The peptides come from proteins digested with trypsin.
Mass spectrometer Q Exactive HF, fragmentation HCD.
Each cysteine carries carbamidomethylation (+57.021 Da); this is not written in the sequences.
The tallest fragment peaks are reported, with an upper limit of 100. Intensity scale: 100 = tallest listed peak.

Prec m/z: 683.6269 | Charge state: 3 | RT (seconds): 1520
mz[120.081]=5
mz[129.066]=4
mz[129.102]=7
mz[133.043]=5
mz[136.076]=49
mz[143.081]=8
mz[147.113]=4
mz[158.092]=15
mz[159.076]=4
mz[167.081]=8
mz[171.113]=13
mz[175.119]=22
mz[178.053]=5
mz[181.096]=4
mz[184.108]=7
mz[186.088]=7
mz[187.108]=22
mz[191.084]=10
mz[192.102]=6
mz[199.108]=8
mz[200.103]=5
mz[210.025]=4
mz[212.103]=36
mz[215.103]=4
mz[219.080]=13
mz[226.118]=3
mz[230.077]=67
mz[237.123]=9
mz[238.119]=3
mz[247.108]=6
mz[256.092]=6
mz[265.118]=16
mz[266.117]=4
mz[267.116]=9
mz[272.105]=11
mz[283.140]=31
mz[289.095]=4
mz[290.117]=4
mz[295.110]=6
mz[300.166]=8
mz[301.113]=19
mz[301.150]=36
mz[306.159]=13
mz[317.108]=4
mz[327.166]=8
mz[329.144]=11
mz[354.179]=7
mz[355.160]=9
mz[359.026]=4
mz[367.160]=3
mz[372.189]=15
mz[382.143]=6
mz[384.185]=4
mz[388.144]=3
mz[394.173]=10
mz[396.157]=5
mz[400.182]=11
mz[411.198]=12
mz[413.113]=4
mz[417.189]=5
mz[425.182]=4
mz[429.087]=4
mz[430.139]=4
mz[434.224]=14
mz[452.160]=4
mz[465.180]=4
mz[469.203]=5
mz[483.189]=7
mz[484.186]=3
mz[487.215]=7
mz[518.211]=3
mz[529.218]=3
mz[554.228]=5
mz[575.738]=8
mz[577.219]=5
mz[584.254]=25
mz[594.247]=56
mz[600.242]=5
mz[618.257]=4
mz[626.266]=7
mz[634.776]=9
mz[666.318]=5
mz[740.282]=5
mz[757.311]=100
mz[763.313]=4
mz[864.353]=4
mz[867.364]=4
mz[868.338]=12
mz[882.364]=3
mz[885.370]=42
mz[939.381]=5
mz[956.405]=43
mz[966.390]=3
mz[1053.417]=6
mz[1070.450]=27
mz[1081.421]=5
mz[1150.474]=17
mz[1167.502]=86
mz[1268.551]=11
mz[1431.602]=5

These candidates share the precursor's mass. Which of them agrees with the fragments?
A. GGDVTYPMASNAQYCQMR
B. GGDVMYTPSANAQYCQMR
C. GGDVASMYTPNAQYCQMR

Answer: C, GGDVASMYTPNAQYCQMR.

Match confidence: 0.99
Peak annotations:
immonium C(cam) 133.043
immonium Y 136.076
y1-NH3 158.092
internal-AS 159.076
internal-VA 171.113
y1 175.119
internal-TP-H2O 181.096
internal-PN-CO 184.108
internal-NA 186.088
internal-DV-CO 187.108
internal-SM-CO 191.084
internal-TP 199.108
internal-AQ 200.103
internal-PN 212.103
internal-DV 215.103
internal-SM 219.080
b3 230.077
internal-YT-CO 237.123
internal-YT-H2O 247.108
internal-YT 265.118
internal-MY-CO 267.116
internal-ASM-H2O 272.105
internal-PNA 283.140
internal-CQ 289.095
internal-ASM 290.117
internal-MY 295.110
a4 301.150
y2 306.159
b4 329.144
a5 372.189
internal-SMY 382.143
internal-TPNA 384.185
internal-MYT 396.157
b5 400.182
internal-PNAQ 411.198
y3-NH3 417.189
internal-QYC 452.160
b6-H2O 469.203
internal-SMYT 483.189
b6 487.215
y9-NH3 2+ 575.738
y4-NH3 577.219
y9 2+ 584.254
y4 594.247
b7-H2O 600.242
b7 618.257
y10-NH3 2+ 626.266
y10 2+ 634.776
y5-NH3 740.282
y5 757.311
b8-H2O 763.313
b9-H2O 864.353
y6-NH3 868.338
b9 882.364
y6 885.370
y7-NH3 939.381
y7 956.405
y8-NH3 1053.417
y8 1070.450
y9-NH3 1150.474
y9 1167.502
y10 1268.551
y11 1431.602